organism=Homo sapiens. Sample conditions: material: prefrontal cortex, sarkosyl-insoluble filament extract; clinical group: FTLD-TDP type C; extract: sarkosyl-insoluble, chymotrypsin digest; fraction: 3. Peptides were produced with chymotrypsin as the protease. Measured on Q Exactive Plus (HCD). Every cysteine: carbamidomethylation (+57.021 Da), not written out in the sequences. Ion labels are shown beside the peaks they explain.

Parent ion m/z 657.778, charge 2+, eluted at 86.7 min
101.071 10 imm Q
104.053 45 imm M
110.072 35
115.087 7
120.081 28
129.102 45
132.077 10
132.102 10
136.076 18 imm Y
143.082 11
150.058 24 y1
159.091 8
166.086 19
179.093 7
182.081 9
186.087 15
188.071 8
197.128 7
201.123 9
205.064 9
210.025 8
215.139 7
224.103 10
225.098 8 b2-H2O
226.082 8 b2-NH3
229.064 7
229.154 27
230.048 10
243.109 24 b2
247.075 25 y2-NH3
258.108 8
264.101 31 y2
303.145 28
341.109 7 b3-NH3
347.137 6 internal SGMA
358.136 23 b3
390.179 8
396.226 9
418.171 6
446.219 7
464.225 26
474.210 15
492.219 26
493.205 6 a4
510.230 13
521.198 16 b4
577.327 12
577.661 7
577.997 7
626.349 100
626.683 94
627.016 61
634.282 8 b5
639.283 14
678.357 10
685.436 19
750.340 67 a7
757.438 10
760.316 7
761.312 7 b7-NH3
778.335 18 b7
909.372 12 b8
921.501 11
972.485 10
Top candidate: NQDYLSGMAANM
Probability: 99%
Other possibilities: none close
Monoisotopic mass: 1313.5380 Da | Bonds covered: 8 of 11 | Source protein: Annexin A11 (ANXA11, P50995) | Position in protein: 50-61 | Taxon: Homo sapiens | Observed mass: 1313.541 Da